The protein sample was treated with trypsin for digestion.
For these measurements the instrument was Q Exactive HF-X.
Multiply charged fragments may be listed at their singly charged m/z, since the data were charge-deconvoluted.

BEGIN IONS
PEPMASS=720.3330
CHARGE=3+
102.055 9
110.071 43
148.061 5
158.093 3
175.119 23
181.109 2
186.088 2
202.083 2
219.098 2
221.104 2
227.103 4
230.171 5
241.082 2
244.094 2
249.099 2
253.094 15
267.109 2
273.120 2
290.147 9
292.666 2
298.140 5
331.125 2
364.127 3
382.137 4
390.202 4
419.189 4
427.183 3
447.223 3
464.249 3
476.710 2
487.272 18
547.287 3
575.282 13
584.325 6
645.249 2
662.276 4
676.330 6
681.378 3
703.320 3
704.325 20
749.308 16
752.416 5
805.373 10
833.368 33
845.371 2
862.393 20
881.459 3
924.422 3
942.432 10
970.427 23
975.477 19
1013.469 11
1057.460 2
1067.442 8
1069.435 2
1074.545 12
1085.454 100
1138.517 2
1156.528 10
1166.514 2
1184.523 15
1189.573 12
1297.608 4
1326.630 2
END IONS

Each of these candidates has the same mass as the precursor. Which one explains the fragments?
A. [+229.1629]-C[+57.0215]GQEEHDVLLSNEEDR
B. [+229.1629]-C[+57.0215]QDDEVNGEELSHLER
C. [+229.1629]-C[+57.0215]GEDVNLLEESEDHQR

Answer: A

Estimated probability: 99%
Fragment assignments: immonium E (102.055), immonium H (110.071), y1-NH3 (158.093), y1 (175.119), internal GQ (186.088), internal SN (202.083), intact tag (230.171), internal NE (244.094), internal EH-H2O (249.099), internal HD (253.094), internal EH (267.109), y2-NH3 (273.120), y2 (290.147), internal SNE (331.125), internal EHD-H2O (364.127), internal EHD (382.137), b1 (390.202), y3 (419.189), b2 (447.223), b6-H2O(2+) (476.710), a3 (547.287), b3 (575.282), y5-NH3 (645.249), y5 (662.276), a4 (676.330), b4 (704.325), y6 (749.308), a5 (805.373), b5 (833.368), y7-NH3 (845.371), y7 (862.393), a6 (942.432), b6 (970.427), y8 (975.477), a7 (1057.460), b7-H2O (1067.442), y9 (1074.545), b7 (1085.454), a8 (1156.528), b8-H2O (1166.514), b8 (1184.523), y10 (1189.573), b9 (1297.608), y11 (1326.630)